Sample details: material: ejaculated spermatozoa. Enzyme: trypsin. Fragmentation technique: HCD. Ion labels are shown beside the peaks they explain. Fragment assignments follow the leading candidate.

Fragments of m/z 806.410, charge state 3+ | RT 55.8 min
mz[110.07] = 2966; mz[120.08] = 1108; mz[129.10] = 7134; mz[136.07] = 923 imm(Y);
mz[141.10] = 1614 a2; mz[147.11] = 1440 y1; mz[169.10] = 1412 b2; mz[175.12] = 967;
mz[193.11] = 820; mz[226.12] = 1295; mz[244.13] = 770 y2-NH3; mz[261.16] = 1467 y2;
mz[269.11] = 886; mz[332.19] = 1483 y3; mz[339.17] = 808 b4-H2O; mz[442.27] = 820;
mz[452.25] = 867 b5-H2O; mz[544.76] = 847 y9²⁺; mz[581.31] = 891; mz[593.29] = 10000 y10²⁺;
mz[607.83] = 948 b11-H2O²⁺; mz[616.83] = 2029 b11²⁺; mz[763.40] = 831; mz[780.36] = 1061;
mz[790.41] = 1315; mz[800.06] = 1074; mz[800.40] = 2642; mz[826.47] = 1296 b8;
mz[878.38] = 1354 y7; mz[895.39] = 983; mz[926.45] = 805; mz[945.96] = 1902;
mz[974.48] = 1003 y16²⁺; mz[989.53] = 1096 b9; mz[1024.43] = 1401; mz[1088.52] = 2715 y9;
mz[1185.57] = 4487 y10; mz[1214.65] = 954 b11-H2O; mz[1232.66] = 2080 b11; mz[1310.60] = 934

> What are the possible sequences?
APTSIKEVYKDPPLC(+57.02)AWEANK - near certain